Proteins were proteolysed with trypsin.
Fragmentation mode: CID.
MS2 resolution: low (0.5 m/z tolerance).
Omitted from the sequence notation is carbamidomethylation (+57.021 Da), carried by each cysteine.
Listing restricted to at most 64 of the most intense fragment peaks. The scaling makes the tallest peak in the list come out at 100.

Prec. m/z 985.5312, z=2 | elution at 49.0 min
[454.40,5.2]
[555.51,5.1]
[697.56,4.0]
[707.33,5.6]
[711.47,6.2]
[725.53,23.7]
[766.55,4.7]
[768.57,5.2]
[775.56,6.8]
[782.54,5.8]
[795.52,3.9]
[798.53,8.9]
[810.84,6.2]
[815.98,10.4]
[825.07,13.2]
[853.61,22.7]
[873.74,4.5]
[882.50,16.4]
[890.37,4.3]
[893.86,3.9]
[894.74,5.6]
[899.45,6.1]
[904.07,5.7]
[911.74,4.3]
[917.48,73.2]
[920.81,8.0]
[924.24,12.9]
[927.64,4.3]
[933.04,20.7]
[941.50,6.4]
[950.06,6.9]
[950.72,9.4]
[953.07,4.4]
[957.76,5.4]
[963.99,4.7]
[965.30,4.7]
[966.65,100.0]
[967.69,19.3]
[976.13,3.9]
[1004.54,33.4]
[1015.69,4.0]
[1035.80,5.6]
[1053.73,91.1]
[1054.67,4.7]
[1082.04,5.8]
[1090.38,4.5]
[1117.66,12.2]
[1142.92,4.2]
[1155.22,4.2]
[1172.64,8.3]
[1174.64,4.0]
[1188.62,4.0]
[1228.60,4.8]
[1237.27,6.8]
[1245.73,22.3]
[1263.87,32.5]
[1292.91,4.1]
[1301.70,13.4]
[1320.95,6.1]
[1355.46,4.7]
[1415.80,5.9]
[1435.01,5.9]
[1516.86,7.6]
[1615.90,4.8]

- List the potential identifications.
  - RVVVTGLGALSPLGNDVDTS, 0.99

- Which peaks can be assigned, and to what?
  454.40 -> b(4), 555.51 -> b(5), 697.56 -> a(7), 707.33 -> y(7), 725.53 -> b(7), 782.54 -> b(8), 825.07 -> b(17)++, 853.61 -> b(9), 882.50 -> b(18)++, 899.45 -> y(9)-H2O, 917.48 -> y(9), 924.24 -> b(19)-H2O++, 933.04 -> b(19)++, 966.65 -> b(10), 967.69 -> b(10) isotope, 1004.54 -> y(10), 1035.80 -> b(11)-H2O, 1053.73 -> b(11), 1054.67 -> b(11) isotope, 1117.66 -> y(11), 1188.62 -> y(12), 1228.60 -> y(13)-NH3, 1245.73 -> y(13), 1263.87 -> b(13), 1292.91 -> a(14), 1320.95 -> b(14), 1415.80 -> y(15), 1435.01 -> b(15), 1516.86 -> y(16), 1615.90 -> y(17)

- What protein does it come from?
  3-oxoacyl-[acyl-carrier-protein] synthase 2 (fabF, O34340), residues 5 to 24.

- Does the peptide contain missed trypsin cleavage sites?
  1, on the C-terminal side of R1.